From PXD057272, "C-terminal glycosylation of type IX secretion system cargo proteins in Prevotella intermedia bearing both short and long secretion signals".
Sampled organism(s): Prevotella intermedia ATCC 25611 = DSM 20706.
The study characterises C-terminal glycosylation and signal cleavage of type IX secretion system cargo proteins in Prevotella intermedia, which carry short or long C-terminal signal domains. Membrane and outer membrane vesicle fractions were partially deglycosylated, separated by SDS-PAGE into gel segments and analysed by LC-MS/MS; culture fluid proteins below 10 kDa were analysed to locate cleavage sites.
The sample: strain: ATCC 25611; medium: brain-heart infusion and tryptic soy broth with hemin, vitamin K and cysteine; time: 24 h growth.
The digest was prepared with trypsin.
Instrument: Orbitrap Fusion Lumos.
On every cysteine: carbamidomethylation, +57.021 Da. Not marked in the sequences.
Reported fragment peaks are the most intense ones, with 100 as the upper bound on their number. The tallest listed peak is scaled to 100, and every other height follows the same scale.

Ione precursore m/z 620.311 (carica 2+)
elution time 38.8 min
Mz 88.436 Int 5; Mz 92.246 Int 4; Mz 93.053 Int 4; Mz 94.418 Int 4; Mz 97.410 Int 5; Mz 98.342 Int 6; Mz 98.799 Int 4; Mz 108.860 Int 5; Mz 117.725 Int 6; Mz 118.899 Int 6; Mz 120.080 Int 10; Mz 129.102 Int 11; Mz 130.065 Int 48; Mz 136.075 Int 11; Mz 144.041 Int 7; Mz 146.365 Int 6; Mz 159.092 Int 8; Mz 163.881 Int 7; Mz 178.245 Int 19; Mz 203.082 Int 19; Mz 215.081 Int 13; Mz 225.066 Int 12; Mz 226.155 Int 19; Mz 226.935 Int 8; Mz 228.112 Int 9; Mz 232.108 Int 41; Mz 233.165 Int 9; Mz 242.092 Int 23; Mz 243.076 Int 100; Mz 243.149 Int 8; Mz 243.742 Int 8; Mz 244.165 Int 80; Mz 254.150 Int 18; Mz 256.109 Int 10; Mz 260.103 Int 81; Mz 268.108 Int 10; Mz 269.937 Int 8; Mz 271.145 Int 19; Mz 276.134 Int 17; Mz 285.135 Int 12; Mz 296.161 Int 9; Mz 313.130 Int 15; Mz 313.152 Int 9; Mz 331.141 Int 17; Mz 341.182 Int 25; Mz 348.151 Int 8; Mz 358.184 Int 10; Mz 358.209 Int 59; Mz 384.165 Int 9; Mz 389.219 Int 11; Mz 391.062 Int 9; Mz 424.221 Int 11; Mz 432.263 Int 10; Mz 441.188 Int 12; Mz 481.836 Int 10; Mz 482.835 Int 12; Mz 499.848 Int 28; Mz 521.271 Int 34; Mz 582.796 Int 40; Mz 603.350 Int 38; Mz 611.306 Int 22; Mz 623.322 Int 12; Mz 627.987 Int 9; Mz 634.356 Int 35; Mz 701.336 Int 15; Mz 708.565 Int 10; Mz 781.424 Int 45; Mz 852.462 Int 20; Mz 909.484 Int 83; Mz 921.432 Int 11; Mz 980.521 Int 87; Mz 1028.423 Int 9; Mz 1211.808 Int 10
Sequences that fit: {"MQAQLDKMFK": "likely, 80%"}
Fragment ions: 120.080 immonium F, 129.102 y1-H2O, 232.108 a2, 242.092 b2-H2O, 243.076 b2-NH3, 260.103 b2, 313.130 b3-H2O, 331.141 b3, 441.188 b4-H2O, 611.306 parent-H2O²⁺, 781.424 y6, 909.484 y7, 980.521 y8